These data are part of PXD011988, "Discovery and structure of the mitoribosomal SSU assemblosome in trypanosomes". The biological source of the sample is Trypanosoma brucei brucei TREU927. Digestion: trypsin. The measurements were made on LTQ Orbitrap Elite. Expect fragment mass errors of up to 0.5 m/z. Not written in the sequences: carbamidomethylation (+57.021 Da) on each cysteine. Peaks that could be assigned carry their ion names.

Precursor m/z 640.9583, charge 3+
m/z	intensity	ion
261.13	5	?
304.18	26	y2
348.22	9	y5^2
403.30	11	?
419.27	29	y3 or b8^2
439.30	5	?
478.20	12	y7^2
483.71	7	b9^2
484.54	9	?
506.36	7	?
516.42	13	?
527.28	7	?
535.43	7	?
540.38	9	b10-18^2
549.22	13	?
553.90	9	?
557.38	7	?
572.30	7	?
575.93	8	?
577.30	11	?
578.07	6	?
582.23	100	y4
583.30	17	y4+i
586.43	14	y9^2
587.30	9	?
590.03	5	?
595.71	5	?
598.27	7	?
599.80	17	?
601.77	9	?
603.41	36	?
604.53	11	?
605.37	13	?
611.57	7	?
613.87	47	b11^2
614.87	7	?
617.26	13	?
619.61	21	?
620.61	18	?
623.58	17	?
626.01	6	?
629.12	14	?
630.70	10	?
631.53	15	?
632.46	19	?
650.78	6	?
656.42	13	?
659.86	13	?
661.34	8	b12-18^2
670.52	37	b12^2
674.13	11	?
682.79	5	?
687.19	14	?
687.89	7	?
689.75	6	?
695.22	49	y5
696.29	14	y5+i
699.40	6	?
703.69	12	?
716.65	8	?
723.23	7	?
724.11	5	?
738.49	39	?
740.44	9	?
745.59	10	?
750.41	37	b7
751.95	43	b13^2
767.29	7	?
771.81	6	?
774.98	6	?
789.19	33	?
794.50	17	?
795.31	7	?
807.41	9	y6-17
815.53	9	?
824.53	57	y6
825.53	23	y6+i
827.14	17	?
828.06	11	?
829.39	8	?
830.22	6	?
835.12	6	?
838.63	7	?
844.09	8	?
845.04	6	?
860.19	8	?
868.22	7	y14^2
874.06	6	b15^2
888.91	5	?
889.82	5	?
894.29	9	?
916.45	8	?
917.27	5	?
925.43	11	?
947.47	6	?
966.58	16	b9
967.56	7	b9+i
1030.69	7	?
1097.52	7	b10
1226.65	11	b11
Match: DAIEHALSEMELYDER
Probability: 0.99
Modifications: none; Molecular formula: C81H125N21O31S; Explained intensity: 44%; Organism: Trypanosoma brucei; Neutral mass: 1919.853 Da